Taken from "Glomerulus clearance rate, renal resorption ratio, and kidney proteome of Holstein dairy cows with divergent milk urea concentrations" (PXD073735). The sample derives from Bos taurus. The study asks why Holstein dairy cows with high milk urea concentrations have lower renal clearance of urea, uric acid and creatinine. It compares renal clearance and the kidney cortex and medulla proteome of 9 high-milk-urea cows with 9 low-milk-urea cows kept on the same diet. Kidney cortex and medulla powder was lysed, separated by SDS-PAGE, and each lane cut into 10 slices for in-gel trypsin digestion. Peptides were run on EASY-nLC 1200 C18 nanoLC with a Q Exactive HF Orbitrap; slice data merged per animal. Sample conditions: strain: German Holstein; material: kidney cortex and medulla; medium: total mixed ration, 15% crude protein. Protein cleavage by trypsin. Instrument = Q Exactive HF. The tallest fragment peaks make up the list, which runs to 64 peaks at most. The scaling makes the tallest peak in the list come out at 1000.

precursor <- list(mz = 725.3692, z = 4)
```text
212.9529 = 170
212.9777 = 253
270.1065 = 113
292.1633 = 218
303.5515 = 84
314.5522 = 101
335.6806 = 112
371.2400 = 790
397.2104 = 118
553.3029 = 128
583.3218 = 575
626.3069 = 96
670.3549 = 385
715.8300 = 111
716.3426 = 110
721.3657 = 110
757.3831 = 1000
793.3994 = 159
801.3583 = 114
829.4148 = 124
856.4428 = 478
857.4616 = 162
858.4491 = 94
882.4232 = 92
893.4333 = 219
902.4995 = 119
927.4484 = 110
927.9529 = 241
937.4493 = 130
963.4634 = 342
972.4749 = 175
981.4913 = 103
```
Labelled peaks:
| m/z | ion |
|---|---|
| 757.3831 | y7 |
| 371.2400 | y3 |
| 583.3218 | y5 |
| 856.4428 | y8 |
| 670.3549 | y6 |
| 963.4634 | b10-H2O |
| 927.9529 | b19-H2O++ |
| 893.4333 | b18++ |
| 292.1633 | y5++ |
| 972.4749 | b20++ |
| 793.3994 | b16++ |
| 553.3029 | b6 |
| 397.2104 | internal-PAEV |
| 335.6806 | y6++ |
| 981.4913 | b10 |
Best match: VGPAEVEN[Deamidated]ALAEHPAVAESAVVSSPDPVR
How sure: likely, 80%
Close rivals: something else (long shot, 20%)
Measured neutral mass: 2897.448 Da